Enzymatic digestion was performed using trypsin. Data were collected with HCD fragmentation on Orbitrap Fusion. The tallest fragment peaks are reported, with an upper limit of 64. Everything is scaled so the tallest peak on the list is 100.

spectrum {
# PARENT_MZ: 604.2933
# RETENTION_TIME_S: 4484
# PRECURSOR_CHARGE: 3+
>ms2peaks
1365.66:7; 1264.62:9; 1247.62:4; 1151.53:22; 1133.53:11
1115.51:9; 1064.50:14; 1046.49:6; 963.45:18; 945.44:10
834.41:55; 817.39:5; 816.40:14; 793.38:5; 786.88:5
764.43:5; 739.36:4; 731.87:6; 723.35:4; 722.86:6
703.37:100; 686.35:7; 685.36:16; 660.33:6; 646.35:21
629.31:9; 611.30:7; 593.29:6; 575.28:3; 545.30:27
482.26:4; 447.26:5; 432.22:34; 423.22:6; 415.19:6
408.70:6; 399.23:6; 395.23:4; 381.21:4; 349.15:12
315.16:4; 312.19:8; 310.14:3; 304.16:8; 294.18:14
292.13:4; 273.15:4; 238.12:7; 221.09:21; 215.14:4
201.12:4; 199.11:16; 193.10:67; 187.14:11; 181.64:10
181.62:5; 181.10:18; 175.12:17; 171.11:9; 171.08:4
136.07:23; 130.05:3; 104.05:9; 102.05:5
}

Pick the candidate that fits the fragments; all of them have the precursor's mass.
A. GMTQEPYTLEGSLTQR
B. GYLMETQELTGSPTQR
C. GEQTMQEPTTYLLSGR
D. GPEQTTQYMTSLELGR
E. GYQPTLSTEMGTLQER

(E)
The number of matched b and y ions is 1 for A, 3 for B, 1 for C, 2 for D and 17 for E.

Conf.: near certain
Interpreted peaks: Imm-E = 102.05, Imm-M = 104.05, Imm-Y = 136.07, internal PT-CO = 171.11, y1 = 175.12, internal PT-H2O = 181.10, internal TL-CO = 187.14, a2 = 193.10, internal PT = 199.11, internal LS = 201.12, internal TL = 215.14, b2 = 221.09, y4++ = 273.15, internal YQ = 292.13, internal PTL-H2O = 294.18, y2 = 304.16, internal PTL = 312.19, b3 = 349.15, internal PTLS = 399.23, y7-H2O++ = 408.70, y3-NH3 = 415.19, y3 = 432.22, y4 = 545.30, internal PTLSTE = 629.31, y5 = 646.35, b6 = 660.33, y6-H2O = 685.36, y6-NH3 = 686.35, y6 = 703.37, y13-H2O++ = 722.86, y13-NH3++ = 723.35, y13++ = 731.87, y14-H2O++ = 786.88, y7-H2O = 816.40, y7-NH3 = 817.39, y7 = 834.41, y8-H2O = 945.44, y8 = 963.45, y9-H2O = 1046.49, y9 = 1064.50, y10-H2O = 1133.53, y10 = 1151.53, y11 = 1264.62, y12 = 1365.66